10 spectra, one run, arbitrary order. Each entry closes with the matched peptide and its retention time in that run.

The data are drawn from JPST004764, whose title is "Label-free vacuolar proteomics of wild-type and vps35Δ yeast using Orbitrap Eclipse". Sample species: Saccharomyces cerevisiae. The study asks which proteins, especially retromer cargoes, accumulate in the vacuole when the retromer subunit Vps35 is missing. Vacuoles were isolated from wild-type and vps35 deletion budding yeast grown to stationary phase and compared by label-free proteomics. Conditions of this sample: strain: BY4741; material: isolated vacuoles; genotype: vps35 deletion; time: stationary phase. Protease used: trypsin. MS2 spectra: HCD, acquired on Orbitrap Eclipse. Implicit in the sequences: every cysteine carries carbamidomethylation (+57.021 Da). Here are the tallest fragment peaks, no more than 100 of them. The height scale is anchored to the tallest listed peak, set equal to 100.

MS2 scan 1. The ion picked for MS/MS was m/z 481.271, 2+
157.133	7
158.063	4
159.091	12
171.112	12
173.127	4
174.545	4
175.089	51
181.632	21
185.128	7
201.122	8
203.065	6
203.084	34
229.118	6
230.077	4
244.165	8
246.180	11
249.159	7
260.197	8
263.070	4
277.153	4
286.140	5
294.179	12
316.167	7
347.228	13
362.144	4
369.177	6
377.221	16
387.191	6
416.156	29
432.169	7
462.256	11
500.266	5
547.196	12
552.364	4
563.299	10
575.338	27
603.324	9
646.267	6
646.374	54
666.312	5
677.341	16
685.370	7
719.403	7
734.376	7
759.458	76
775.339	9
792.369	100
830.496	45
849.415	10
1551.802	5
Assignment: MALAIDSIK
P(correct): 99%
Alternative assignments: none
What each peak is:
mz,ion
260.197,y2+
347.228,y3+
462.256,y4+
575.338,y5+
646.374,y6+
759.458,y7+
830.496,y8+
203.084,b2+
316.167,b3+
175.089,a2+
157.133,int. AL-CO
173.127,int. SI-CO
185.128,int. AL
201.122,int. SI
203.065,int. DS
229.118,int. ID
Eluted at 37.2 min

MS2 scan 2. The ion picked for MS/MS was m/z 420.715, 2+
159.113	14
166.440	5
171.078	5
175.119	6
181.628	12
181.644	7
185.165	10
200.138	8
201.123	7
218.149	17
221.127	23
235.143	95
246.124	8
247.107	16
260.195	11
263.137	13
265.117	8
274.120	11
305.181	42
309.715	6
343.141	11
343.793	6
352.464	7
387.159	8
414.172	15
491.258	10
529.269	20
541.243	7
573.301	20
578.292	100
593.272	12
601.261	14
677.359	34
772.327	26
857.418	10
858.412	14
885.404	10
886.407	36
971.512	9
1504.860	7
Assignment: YVSWSAK
P(correct): 99%
Alternative assignments: none
What each peak is:
mz,ion
218.149,y2+
305.181,y3+
491.258,y4+
578.292,y5+
677.359,y6+
263.137,b2+
200.138,y2-H2O+
201.123,y2-NH3+
235.143,a2+
246.124,int. SW-CO
274.120,int. SW
Eluted at 17.8 min

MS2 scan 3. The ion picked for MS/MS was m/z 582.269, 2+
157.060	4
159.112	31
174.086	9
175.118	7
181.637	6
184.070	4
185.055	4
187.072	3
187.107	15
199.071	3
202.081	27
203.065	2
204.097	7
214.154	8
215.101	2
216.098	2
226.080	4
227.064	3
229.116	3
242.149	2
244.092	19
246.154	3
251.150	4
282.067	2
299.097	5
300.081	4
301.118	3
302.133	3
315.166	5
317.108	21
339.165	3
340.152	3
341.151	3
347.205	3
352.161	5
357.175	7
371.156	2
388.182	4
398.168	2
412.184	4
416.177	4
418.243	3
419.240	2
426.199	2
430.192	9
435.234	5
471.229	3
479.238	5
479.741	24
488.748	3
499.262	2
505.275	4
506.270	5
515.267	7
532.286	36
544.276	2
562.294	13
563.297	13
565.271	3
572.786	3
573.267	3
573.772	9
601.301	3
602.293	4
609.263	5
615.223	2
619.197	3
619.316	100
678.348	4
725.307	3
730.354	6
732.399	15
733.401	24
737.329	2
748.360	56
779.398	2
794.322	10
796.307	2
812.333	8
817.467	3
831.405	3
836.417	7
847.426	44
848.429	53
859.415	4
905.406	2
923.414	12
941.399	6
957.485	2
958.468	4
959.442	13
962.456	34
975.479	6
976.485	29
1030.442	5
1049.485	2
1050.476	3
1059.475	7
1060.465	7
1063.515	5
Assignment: NSDVESPPYR
P(correct): 99%
Alternative assignments: none
What each peak is:
mz,ion
175.118,y1+
435.234,y3+
532.286,y4+
619.316,y5+
748.360,y6+
847.426,y7+
962.456,y8+
1049.485,y9+
202.081,b2+
317.108,b3+
416.177,b4+
601.301,y5-H2O+
602.293,y5-NH3+
730.354,y6-H2O+
184.070,b2-H2O+
185.055,b2-NH3+
299.097,b3-H2O+
300.081,b3-NH3+
398.168,b4-H2O+
615.223,b6-NH3+
174.086,a2+
388.182,a4+
573.267,p-H2O++
203.065,int. SD
215.101,int. DV
229.116,int. VE
302.133,int. SDV
Apparently also in the isolation window: SVQDLGGSATAR [z=2] - b2+ 187.107, y2+ 246.154, b3+ 315.166, y3+ 347.205, y4+ 418.243, b4+ 430.192, y5+ 505.275, y6+ 562.294, y8+ 732.399, y10+ 975.479
Eluted at 15.2 min

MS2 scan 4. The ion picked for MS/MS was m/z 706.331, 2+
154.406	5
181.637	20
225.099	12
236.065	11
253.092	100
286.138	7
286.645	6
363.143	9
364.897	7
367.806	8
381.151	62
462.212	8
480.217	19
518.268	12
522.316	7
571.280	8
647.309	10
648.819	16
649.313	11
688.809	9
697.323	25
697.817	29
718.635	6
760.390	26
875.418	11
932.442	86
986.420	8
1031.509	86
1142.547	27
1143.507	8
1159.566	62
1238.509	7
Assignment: DHQVGDLESQQR
P(correct): 99%
Alternative assignments: none
What each peak is:
mz,ion
518.268,y4+
647.309,y5+
760.390,y6+
875.418,y7+
932.442,y8+
1031.509,y9+
1159.566,y10+
648.819,y11++
253.092,b2+
381.151,b3+
480.217,b4+
1142.547,y10-NH3+
571.280,y10-H2O++
363.143,b3-H2O+
462.212,b4-H2O+
225.099,a2+
697.323,p-H2O++
697.817,p-NH3++
286.138,int. GDL
Eluted at 12.3 min

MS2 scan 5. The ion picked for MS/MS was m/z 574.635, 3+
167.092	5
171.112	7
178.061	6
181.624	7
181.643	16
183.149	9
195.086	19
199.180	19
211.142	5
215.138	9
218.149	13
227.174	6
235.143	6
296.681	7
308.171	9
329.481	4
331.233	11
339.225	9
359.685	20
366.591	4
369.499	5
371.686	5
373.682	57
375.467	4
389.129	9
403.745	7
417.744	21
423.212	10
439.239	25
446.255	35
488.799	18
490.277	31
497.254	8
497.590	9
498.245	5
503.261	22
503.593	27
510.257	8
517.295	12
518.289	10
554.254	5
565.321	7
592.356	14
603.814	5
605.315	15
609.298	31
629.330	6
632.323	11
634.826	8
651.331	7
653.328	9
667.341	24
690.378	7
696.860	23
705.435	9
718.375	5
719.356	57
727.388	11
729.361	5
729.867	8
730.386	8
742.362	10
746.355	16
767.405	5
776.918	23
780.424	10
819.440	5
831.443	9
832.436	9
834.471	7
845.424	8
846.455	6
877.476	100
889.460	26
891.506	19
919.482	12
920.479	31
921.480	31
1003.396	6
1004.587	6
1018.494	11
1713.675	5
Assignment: GHITEAHVPIIDTYR
P(correct): 99%
Alternative assignments: none
What each peak is:
mz,ion
554.254,y4+
667.341,y5+
780.424,y6+
877.476,y7+
439.239,y7++
195.086,b2+
308.171,b3+
609.298,b6+
746.355,b7+
373.682,b7++
845.424,b8+
423.212,b8++
167.092,a2+
Eluted at 30.6 min

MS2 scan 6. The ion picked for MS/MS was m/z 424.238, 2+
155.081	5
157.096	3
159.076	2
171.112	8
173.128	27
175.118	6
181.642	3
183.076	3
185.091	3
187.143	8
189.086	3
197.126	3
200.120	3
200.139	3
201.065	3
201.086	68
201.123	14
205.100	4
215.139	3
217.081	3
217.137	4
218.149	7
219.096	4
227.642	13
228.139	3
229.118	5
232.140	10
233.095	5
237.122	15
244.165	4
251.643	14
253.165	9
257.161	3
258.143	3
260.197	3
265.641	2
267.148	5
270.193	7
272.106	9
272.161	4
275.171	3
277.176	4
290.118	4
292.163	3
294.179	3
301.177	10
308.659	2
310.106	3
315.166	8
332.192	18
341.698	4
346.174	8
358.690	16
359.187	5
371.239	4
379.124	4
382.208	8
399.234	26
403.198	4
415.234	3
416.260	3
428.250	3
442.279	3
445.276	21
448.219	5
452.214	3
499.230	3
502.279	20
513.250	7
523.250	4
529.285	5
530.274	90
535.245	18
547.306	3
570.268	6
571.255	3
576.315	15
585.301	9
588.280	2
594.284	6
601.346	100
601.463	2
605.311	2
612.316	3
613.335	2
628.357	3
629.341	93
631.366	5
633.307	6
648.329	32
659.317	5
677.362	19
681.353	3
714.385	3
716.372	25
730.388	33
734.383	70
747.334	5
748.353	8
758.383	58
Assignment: IGTMLNAK
P(correct): 99%
Alternative assignments: none
What each peak is:
mz,ion
218.149,y2+
332.192,y3+
445.276,y4+
576.315,y5+
677.362,y6+
734.383,y7+
171.112,b2+
272.161,b3+
403.198,b4+
200.139,y2-H2O+
201.123,y2-NH3+
315.166,y3-NH3+
428.250,y4-NH3+
716.372,y7-H2O+
358.690,y7-H2O++
612.316,b6-H2O+
244.165,a3+
415.234,p-H2O++
272.106,int. GTM-H2O
290.118,int. GTM
Eluted at 17.1 min

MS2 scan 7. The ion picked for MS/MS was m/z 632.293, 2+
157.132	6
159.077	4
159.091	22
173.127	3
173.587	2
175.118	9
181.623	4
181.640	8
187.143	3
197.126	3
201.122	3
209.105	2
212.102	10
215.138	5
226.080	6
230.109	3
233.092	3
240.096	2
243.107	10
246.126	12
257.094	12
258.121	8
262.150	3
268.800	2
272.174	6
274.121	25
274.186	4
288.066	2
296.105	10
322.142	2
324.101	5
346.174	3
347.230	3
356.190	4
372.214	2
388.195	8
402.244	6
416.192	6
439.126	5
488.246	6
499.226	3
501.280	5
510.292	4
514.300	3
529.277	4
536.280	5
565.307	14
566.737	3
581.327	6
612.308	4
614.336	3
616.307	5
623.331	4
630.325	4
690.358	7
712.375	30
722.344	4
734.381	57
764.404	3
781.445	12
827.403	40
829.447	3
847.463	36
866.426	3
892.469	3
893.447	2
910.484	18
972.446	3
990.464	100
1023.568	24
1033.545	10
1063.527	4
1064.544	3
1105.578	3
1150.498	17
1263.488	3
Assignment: LCYDFYQVR
P(correct): 99%
Alternative assignments: none
What each peak is:
mz,ion
175.118,y1+
274.186,y2+
402.244,y3+
565.307,y4+
712.375,y5+
827.403,y6+
990.464,y7+
1150.498,y8+
274.121,b2+
972.446,y7-H2O+
246.126,a2+
439.126,int. CYD
Apparently also in the isolation window: GTAWLTPPTYR [z=2] - b2+ 159.077, b4+ 416.192, b5+ 529.277, y4+ 536.280, b6+ 630.325, y6+ 734.381, y7+ 847.463, y8+ 1033.545
Eluted at 41.3 min

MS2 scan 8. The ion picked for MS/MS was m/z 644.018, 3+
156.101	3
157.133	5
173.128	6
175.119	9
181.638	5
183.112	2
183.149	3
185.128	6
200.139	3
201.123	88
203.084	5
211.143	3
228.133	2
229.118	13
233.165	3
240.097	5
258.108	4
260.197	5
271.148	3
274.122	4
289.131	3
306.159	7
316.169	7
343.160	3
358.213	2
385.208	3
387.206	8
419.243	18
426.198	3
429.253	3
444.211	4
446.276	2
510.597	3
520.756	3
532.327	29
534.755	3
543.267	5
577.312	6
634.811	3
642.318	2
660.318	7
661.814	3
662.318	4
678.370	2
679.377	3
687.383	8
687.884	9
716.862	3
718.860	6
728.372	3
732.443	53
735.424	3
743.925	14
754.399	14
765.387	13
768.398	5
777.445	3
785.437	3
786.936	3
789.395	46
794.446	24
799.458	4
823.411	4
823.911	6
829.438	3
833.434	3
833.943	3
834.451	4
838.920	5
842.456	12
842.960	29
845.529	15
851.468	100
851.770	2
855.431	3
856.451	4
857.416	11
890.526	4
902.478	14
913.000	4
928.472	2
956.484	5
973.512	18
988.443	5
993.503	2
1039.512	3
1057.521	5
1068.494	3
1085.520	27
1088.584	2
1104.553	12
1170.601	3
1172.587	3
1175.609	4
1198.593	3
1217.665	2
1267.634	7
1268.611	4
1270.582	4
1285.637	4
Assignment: DINTIRENELSLLLMR
P(correct): 99%
Alternative assignments: none
What each peak is:
mz,ion
175.119,y1+
306.159,y2+
419.243,y3+
532.327,y4+
732.443,y6+
845.529,y7+
1217.665,y10+
687.383,y11++
743.925,y12++
794.446,y13++
851.468,y14++
229.118,b2+
343.160,b3+
444.211,b4+
956.484,b8+
1085.520,b9+
543.267,b9++
1198.593,b10+
1285.637,b11+
289.131,y2-NH3+
358.213,y6-NH3++
678.370,y11-H2O++
785.437,y13-H2O++
842.456,y14-H2O++
842.960,y14-NH3++
426.198,b4-H2O+
1068.494,b9-NH3+
534.755,b9-NH3++
1267.634,b11-H2O+
1268.611,b11-NH3+
634.811,b11-NH3++
201.123,a2+
1057.521,a9+
200.139,int. IN-CO
228.133,int. IN
687.884,y11++ isotope
Eluted at 60.2 min

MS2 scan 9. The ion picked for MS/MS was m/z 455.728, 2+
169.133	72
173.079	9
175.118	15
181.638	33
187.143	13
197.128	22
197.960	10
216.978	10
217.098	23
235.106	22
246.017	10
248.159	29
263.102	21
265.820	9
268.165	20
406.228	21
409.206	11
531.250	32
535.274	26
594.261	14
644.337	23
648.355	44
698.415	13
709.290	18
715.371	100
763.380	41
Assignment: FDLEGTTK
P(correct): 99%
Alternative assignments: none
What each peak is:
mz,ion
248.159,y2+
406.228,y4+
535.274,y5+
648.355,y6+
763.380,y7+
263.102,b2+
235.106,a2+
Eluted at 22.1 min

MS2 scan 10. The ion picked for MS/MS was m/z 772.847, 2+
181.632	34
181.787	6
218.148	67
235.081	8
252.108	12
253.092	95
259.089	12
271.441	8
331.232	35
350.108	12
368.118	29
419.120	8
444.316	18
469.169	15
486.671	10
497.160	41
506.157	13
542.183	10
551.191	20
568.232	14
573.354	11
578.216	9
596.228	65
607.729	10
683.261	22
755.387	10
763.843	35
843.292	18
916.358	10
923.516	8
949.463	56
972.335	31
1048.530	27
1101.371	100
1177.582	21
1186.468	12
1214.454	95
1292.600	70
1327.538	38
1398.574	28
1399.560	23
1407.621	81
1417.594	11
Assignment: HDDEVSCEELLAK
P(correct): 99%
Alternative assignments: none
What each peak is:
mz,ion
218.148,y2+
331.232,y3+
444.316,y4+
573.354,y5+
949.463,y8+
1048.530,y9+
1177.582,y10+
1292.600,y11+
1407.621,y12+
253.092,b2+
368.118,b3+
497.160,b4+
596.228,b5+
683.261,b6+
843.292,b7+
972.335,b8+
486.671,b8++
1101.371,b9+
551.191,b9++
1214.454,b10+
607.729,b10++
1327.538,b11+
1398.574,b12+
235.081,b2-H2O+
350.108,b3-H2O+
578.216,b5-H2O+
542.183,b9-H2O++
469.169,a4+
568.232,a5+
1186.468,a10+
763.843,p-H2O++
259.089,int. EE
419.120,int. CEE
Eluted at 25.0 min